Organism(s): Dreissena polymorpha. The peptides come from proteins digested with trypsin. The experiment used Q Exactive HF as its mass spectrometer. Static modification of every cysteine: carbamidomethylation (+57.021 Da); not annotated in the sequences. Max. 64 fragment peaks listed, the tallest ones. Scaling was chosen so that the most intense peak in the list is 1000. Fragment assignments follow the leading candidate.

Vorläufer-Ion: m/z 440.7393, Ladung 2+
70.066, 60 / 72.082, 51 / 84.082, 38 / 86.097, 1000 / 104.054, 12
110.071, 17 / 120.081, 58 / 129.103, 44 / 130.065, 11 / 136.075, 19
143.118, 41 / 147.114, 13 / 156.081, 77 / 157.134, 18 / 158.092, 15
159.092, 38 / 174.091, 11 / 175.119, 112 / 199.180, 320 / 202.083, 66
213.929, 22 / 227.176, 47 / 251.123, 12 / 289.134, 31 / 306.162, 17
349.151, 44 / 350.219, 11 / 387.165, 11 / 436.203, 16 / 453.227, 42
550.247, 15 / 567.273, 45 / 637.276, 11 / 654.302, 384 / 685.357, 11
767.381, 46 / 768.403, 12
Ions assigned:
175.119 → y1 +R
306.162 → y2 +M
453.227 → y3 +F
567.273 → y4 +N
654.302 → y5 +S
767.381 → y6 +L
227.176 → b2 +LL
158.092 → y1-NH3
289.134 → y2-NH3
436.203 → y3-NH3
550.247 → y4-NH3
637.276 → y5-NH3
199.180 → a2
202.083 → int(SN)
349.151 → int(SNF)
86.097 → imm. L/I
104.054 → imm. M
120.081 → imm. F
Possible peptides:
1. LLSNFMR 0.99
Modified residues: none | Elemental formula: C39H65N11O10S | Monoisotopic mass: 879.4637 Da | Bond coverage: 6 of 6 | Protein match: Proteasome subunit alpha type (DPMN_044911, A0A9D4HZ59) | Residues: 83-89 | Protein's organism: Dreissena polymorpha | Measured neutral mass: 879.464 Da | Order taken from the database: none